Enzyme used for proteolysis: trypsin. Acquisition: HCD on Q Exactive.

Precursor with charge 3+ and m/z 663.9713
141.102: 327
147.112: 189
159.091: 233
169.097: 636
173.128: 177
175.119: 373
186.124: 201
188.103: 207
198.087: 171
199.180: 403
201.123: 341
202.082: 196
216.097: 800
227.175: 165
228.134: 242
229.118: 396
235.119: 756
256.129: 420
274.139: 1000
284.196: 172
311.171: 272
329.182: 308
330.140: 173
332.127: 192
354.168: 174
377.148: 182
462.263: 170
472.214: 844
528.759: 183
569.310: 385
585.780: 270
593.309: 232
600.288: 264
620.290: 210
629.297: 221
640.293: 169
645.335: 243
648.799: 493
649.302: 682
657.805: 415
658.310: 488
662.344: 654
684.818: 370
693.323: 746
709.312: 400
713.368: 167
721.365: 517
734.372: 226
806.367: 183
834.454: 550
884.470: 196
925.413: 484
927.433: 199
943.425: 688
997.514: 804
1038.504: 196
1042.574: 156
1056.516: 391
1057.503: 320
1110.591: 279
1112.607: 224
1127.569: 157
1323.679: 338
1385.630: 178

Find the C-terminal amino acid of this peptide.
S = serine.

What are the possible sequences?
HPHDIIDDINSGAVECPAS
Estimated confidence: firm, 99%

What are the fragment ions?
274.139 = y(3), 377.148 = y(4), 235.119 = b(2), 600.288 = b(5), 713.368 = b(6), 943.425 = b(8), 472.214 = b(8)²⁺, 1056.516 = b(9), 528.759 = b(9)²⁺, 585.780 = b(10)²⁺, 629.297 = b(11)²⁺, 657.805 = b(12)²⁺, 1385.630 = b(13), 693.323 = b(13)²⁺, 256.129 = y(3)-H2O, 354.168 = b(3)-H2O, 925.413 = b(8)-H2O, 1038.504 = b(9)-H2O, 620.290 = b(11)-H2O²⁺, 648.799 = b(12)-H2O²⁺, 649.302 = b(12)-NH3²⁺, 684.818 = b(13)-NH3²⁺, 141.102 = internal PA-CO, 169.097 = internal PA, 198.087 = internal SGA-H2O, 199.180 = internal II-CO, 201.123 = internal DI-CO, 202.082 = internal NS, 216.097 = internal SGA, 227.175 = internal II, 228.134 = internal IN, 229.118 = internal DI, 330.140 = internal NSGA, 332.127 = internal VEC, 658.310 = b(12)²⁺ iso1

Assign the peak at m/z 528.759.
It is b(9)²⁺ at m/z 528.759: the first 9 residues (HPHDIIDDI), charge 2+.

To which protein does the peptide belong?
Large ribosomal subunit protein uL11 (Rpl12, P23358), residues 147 to 165; number of other genes with the same peptide: 1.

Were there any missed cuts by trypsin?
No missed cleavages.